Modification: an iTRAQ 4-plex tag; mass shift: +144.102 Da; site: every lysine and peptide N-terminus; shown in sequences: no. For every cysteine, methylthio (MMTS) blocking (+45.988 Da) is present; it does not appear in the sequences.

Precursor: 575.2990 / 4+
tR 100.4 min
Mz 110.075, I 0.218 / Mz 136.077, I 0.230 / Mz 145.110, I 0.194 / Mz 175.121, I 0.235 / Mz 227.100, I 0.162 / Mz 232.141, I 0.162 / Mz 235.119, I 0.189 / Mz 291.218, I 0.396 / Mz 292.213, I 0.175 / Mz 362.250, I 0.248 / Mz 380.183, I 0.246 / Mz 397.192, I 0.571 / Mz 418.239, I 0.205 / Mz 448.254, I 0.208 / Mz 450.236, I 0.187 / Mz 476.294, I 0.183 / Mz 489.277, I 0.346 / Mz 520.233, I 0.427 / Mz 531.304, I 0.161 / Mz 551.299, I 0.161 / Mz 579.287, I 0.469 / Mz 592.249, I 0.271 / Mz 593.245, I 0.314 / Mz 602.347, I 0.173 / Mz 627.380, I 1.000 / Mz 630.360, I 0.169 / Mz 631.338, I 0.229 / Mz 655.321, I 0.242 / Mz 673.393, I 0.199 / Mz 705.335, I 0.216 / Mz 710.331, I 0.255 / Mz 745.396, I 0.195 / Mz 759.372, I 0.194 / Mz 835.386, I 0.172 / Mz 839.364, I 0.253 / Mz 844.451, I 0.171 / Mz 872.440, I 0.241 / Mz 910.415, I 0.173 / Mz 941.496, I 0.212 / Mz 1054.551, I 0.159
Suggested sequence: HDPHAGLLSEVQAGDPELLR
Estimated confidence: probable
Modified residues: only the fixed ones | Elemental formula: C97[13C]3H160N29[15N]O32 | Calculated monoisotopic mass: 2297.1886 Da | Intensity explained: 29% | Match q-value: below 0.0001 | Organism: Acidithiobacillus ferrooxidans | Measured neutral mass: 2297.167 Da | Stretches of unproven order: H1-D2, P3-G6, L8-D15, P16-L19
Labelled peaks:
175.121 y1 +R
627.380 y5
397.192 b2 +HD
759.372 b6
380.183 b6++
872.440 b7 +L
1054.551 b9-H2O
844.451 a7
145.110 intact tag

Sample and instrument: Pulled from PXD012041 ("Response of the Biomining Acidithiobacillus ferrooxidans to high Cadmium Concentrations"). The sample was prepared from Acidithiobacillus ferrooxidans ATCC 53993. Conditions of this sample: strain: ATCC 53993; material: cells; itraq mix: control (114), adapted to 100 mM CdSO4 (115), 60 min shock in 75 mM CdSO4 (116). Digestion protease: trypsin. Acquisition instrument: TripleTOF 5600.